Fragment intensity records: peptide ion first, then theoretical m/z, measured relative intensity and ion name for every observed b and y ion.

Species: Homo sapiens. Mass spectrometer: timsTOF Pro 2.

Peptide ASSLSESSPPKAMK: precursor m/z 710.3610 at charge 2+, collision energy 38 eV
-----
246.11:964 "b3+"
349.19:905 "y3+"
446.22:411 "b5+"
574.34:928 "y5+"
575.27:564 "b6+"
671.39:835 "y6+"
758.42:964 "y7+"
845.45:776 "y8+"
974.50:999 "y9+"
1061.53:599 "y10+"
1142.57:799 "b12+"
1174.61:564 "y11+"
-----

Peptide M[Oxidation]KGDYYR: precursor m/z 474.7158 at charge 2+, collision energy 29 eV
-----
276.14:164 "b2+"
338.18:201 "y2+"
448.19:140 "b4+"
501.25:211 "y3+"
611.25:58 "b5+"
616.27:140 "y4+"
673.29:999 "y5+"
774.31:141 "b6+"
801.39:107 "y6+"
-----

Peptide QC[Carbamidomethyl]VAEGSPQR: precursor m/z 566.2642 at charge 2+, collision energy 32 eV
-----
400.23:489 "y3+"
544.28:999 "y5+"
673.33:381 "y6+"
744.36:532 "y7+"
843.43:467 "y8+"
957.41:446 "b9+"
1003.46:374 "y9+"
-----

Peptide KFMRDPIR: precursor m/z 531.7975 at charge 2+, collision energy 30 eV
-----
385.26:758 "y3+"
500.28:193 "y4+"
563.31:170 "b4+"
656.38:98 "y5+"
678.34:999 "b5+"
787.42:104 "y6+"
888.48:274 "b7+"
-----

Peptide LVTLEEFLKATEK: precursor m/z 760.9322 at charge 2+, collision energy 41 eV
-----
213.16:634 "b2+"
314.21:853 "b3+"
377.20:552 "y3+"
448.24:999 "y4+"
556.33:682 "b5+"
576.34:179 "y5+"
685.38:479 "b6+"
689.42:439 "y6+"
832.45:755 "b7+"
836.49:422 "y7+"
945.53:284 "b8+"
965.53:779 "y8+"
1094.57:479 "y9+"
1144.66:471 "b10+"
1207.66:487 "y10+"
1245.71:471 "b11+"
1308.70:487 "y11+"
1374.75:244 "b12+"
-----

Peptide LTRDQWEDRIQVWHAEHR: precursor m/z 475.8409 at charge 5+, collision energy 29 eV
-----
221.11:49 "y3++"
312.18:426 "y2+"
371.24:251 "b3+"
441.22:611 "y3+"
486.27:399 "b4+"
512.26:999 "y4+"
522.74:753 "b8++"
588.31:98 "y9++"
600.79:328 "b9++"
614.33:464 "b5+"
649.32:813 "y5+"
723.87:497 "y11++"
800.40:273 "b6+"
835.40:213 "y6+"
929.45:344 "b7+"
934.46:136 "y7+"
1002.97:404 "y15++"
-----

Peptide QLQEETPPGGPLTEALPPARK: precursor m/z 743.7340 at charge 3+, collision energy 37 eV
-----
242.15:215 "b2+"
491.79:318 "y9++"
499.25:305 "b4+"
568.36:999 "y5+"
625.37:296 "y12++"
628.29:220 "b5+"
681.44:291 "y6+"
702.40:484 "y14++"
729.34:269 "b6+"
750.93:636 "y15++"
752.48:533 "y7+"
801.45:779 "y16++"
881.52:269 "y8+"
930.50:340 "y18++"
982.57:264 "y9+"
994.53:417 "y19++"
1037.49:493 "b10+"
1095.65:322 "y10+"
1348.67:412 "b13+"
-----

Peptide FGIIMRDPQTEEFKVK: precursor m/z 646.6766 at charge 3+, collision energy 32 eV
-----
318.18:297 "b3+"
431.27:572 "b4+"
521.34:248 "y4+"
529.78:653 "b9++"
553.30:234 "y9++"
562.31:364 "b5+"
650.39:239 "y5+"
688.86:158 "y11++"
709.34:211 "b12++"
718.41:454 "b6+"
754.38:621 "y12++"
779.43:329 "y6+"
810.92:999 "y13++"
833.43:347 "b7+"
867.47:410 "y14++"
880.48:432 "y7+"
895.98:486 "y15++"
896.46:239 "b15++"
1008.54:270 "y8+"
1058.55:95 "b9+"
1105.59:324 "y9+"
1159.59:90 "b10+"
-----

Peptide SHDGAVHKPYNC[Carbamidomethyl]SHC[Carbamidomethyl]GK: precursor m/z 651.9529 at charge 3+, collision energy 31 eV
-----
225.10:752 "b2+"
364.16:999 "y3+"
704.31:308 "b7+"
807.87:789 "y14++"
832.41:604 "b8+"
865.38:567 "y15++"
904.37:888 "b16++"
1122.45:395 "y9+"
-----

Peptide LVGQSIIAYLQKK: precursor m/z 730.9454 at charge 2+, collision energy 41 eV
-----
213.16:387 "b2+"
270.18:489 "b3+"
398.24:459 "b4+"
403.27:484 "y3+"
485.27:296 "b5+"
516.35:326 "y4+"
598.36:418 "b6+"
679.41:662 "y5+"
711.44:469 "b7+"
750.45:612 "y6+"
863.53:719 "y7+"
945.54:316 "b9+"
976.62:158 "y8+"
1063.65:999 "y9+"
1248.73:494 "y11+"
-----

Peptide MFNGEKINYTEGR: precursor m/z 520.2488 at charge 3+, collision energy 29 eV
-----
232.14:424 "y2+"
361.18:474 "y3+"
393.16:436 "b3+"
462.23:771 "y4+"
490.76:550 "y8++"
555.28:310 "y9++"
579.22:316 "b5+"
583.79:544 "y10++"
625.29:417 "y5+"
640.82:999 "y11++"
714.35:664 "y12++"
739.34:506 "y6+"
820.40:310 "b7+"
852.42:405 "y7+"
934.45:455 "b8+"
980.52:487 "y8+"
1109.56:297 "y9+"
1166.58:177 "y10+"
1280.62:379 "y11+"
-----